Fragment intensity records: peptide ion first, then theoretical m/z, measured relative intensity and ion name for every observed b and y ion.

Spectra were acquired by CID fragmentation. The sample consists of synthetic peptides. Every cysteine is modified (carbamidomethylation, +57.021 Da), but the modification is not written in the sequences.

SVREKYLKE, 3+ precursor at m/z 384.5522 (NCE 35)
148.060,333 [y1]
187.108,166 [b2]
195.123,45 [y3^2]
276.155,590 [y2]
300.677,136 [b5^2]
340.703,227 [y5^2]
343.209,106 [b3]
389.239,151 [y3]
405.224,61 [y6^2]
438.751,257 [b7^2]
472.251,272 [b4]
483.274,878 [y7^2]
502.798,999 [b8^2]
532.809,151 [y8^2]
552.303,515 [y4]
600.346,515 [b5]
763.410,45 [b6]
876.494,227 [b7]

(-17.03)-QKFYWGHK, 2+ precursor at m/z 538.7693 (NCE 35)
240.134,280 [b2]
275.637,20 [b4^2]
284.172,90 [y2]
341.193,320 [y3]
345.672,20 [y5^2]
368.676,40 [b5^2]
387.203,300 [b3]
397.187,50 [b6^2]
419.206,160 [y6^2]
465.716,130 [b7^2]
483.253,90 [y7^2]
527.273,999 [y4]
550.266,340 [b4]
690.336,679 [y5]
736.345,310 [b5]
793.367,80 [b6]
837.404,679 [y6]
930.426,619 [b7]

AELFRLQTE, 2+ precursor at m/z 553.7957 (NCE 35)
201.087,200 [b2]
249.108,450 [y2]
314.171,150 [b3]
377.167,80 [y3]
397.214,20 [y6^2]
429.745,40 [b7^2]
453.756,629 [y7^2]
461.239,100 [b4]
480.269,330 [b8^2]
490.251,130 [y4]
518.277,80 [y8^2]
617.341,230 [b5]
646.352,300 [y5]
730.425,240 [b6]
793.420,410 [y6]
858.483,999 [b7]
906.504,470 [y7]
959.531,250 [b8]

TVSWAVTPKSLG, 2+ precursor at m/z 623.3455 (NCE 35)
189.123,10 [y2]
201.123,100 [b2]
276.155,10 [y3]
288.155,60 [b3]
404.250,30 [y4]
474.235,60 [b4]
479.771,40 [y9^2]
485.771,30 [b9^2]
501.303,889 [y5]
523.287,160 [y10^2]
529.287,90 [b10^2]
545.272,210 [b5]
572.822,290 [y11^2]
585.830,519 [b11^2]
602.351,999 [y6]
644.340,180 [b6]
701.419,719 [y7]
745.388,180 [b7]
772.456,619 [y8]
958.536,160 [y9]
970.536,60 [b9]
1045.568,589 [y10]
1057.568,130 [b10]

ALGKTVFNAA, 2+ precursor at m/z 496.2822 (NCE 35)
161.092,40 [y2]
185.128,130 [b2]
242.150,10 [b3]
275.135,60 [y3]
370.245,90 [b4]
375.711,10 [y7^2]
404.222,60 [y8^2]
416.240,210 [b8^2]
422.203,150 [y4]
451.758,999 [b9^2]
460.764,70 [y9^2]
471.293,40 [b5]
521.272,20 [y5]
570.361,240 [b6]
622.320,40 [y6]
717.429,210 [b7]
750.414,10 [y7]
807.436,450 [y8]
831.472,200 [b8]
902.509,20 [b9]

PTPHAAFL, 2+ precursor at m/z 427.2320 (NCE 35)
132.102,80 [y1]
199.108,240 [b2]
217.113,20 [b4^2]
252.632,70 [b5^2]
279.170,899 [y2]
288.150,360 [b6^2]
350.207,60 [y3]
361.685,999 [b7^2]
421.245,20 [y4]
433.219,80 [b4]
504.257,130 [b5]
558.303,90 [y5]
575.294,779 [b6]
655.356,789 [y6]
722.362,310 [b7]
756.404,60 [y7]